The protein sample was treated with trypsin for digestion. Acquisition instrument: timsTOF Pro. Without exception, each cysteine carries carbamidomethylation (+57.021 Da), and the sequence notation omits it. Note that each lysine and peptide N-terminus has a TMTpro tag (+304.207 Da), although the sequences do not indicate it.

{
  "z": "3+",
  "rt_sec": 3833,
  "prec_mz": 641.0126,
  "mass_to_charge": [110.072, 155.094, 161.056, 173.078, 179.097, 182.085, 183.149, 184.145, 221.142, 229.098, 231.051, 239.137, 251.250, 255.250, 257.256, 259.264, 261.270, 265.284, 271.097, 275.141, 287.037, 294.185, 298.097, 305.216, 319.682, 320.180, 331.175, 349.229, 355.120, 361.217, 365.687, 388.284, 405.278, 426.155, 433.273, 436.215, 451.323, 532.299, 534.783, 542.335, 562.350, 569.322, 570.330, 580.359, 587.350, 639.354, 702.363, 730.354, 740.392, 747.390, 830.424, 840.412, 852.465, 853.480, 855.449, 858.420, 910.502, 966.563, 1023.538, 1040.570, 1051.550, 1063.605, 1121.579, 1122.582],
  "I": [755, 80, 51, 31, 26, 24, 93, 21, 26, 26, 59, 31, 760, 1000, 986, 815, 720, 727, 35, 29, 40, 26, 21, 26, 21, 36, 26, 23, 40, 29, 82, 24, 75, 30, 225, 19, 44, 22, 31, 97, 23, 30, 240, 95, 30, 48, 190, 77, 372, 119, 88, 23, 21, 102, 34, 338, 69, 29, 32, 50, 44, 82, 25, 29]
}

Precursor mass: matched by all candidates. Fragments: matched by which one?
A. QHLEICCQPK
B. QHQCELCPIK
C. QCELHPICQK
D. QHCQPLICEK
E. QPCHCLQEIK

D
Count the b and y ions that match: 3 for A, 5 for B, 2 for C, 12 for D and 2 for E.

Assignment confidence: 99%
Explained peaks: 110.072 immonium H; 305.216 tag ion; 365.687 b3++; 405.278 a1+; 426.155 int HCQ; 433.273 b1+; 451.323 y1+; 534.783 b6++; 542.335 a2+; 562.350 y2-H2O+; 570.330 b2+; 580.359 y2+; 702.363 a3+; 730.354 b3+; 740.392 y3+; 830.424 a4+; 840.412 b4-H2O+; 853.480 y4+; 858.420 b4+; 966.563 y5+; 1051.550 b6-NH3+; 1063.605 y6+